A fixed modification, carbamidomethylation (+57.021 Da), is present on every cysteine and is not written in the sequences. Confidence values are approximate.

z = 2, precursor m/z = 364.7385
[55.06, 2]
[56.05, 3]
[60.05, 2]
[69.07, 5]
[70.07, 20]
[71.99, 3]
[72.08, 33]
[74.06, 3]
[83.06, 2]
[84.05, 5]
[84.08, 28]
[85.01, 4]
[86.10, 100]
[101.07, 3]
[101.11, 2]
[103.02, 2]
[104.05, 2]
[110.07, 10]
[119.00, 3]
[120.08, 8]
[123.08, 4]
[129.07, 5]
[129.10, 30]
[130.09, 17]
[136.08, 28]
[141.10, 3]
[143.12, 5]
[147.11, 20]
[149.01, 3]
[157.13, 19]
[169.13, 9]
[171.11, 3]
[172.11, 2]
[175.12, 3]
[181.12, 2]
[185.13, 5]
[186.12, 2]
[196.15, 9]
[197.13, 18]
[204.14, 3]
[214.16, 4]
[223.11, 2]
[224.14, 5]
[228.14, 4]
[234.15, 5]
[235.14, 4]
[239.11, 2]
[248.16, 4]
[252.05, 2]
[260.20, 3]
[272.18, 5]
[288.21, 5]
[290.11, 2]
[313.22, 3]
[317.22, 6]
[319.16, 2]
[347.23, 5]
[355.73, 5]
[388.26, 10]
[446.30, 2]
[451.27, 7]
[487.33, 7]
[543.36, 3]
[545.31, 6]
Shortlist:
- QIVAGIK (confident, 98%)
Elemental formula: C33H61N9O9
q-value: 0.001
From protein: Methionine--tRNA ligase (metS, Q1Q1P8)
Position in protein: 44-50
Stretches of unproven order: Q1-I2
Identified fragments: 147.11 [y1] | 260.20 [y2] | 317.22 [y3] | 388.26 [y4] | 487.33 [y5] | 129.10 [y1-H2O] | 130.09 [y1-NH3] | 224.14 [b2-H2O] | 451.27 [b5-H2O] | 101.07 [a1] | 214.16 [a2] | 313.22 [a3] | 355.73 [parent-H2O++] | 129.07 [int(AG)] | 143.12 [int(VA-CO)] | 171.11 [int(VA)] | 228.14 [int(VAG)] | 72.08 [V immonium] | 84.05 [Q-NH3 immonium] | 84.08 [K-NH3 immonium] | 86.10 [L/I immonium] | 101.11 [K immonium]

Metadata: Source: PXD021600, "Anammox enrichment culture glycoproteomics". The study covers Candidatus Kuenenia stuttgartensis and Candidatus Brocadia sapporoensis. The sample: material: enrichment culture biomass. Digested with trypsin. Run on Q Exactive, fragmented with HCD.